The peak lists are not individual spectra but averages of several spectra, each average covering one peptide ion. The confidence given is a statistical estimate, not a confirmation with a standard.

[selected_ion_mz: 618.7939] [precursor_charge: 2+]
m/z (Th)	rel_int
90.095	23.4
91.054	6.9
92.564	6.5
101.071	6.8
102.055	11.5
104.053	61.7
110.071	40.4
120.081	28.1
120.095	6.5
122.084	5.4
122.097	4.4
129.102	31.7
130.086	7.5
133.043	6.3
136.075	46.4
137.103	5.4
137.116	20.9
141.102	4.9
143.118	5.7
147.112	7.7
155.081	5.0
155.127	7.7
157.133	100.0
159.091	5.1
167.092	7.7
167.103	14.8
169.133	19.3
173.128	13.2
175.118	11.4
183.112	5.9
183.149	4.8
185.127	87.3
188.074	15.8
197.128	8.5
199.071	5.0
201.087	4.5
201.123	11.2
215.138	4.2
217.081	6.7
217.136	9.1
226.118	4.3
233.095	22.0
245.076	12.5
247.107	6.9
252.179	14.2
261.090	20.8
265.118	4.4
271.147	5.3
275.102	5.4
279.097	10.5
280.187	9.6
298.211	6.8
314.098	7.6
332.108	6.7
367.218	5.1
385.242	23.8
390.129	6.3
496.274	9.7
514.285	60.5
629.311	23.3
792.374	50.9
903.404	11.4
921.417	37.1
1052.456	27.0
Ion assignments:
102.06,imm. E
104.05,imm. M
136.08,imm. Y
157.13,a2
173.13,internal SL-CO
183.11,internal SL-H2O
185.13,b2
199.07,internal ES-H2O
201.12,internal SL
217.08,internal ES
233.10,internal ME-CO
245.08,internal DE
261.09,internal ME
279.10,internal YD
298.21,y2
314.10,internal DES-H2O
332.11,internal DES
385.24,y3
496.27,y4-H2O
514.29,y4
629.31,y5
792.37,y6
903.40,y7-H2O
921.42,y7
1052.46,b9
Peptide: ALMEYDESLR[+10.0083], probability 99%
Molecular formula: C46[13C]6H83N9[15N]4O19S; Theoretical neutral mass: 1235.5732 Da; Intensity explained: 63%; Bonds covered: 8 of 9; Protein match: Small ribosomal subunit protein uS9 (rpsI, P0A7X3); Taxon: Escherichia coli

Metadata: Taxonomy: Escherichia coli. Ions fragmented via HCD.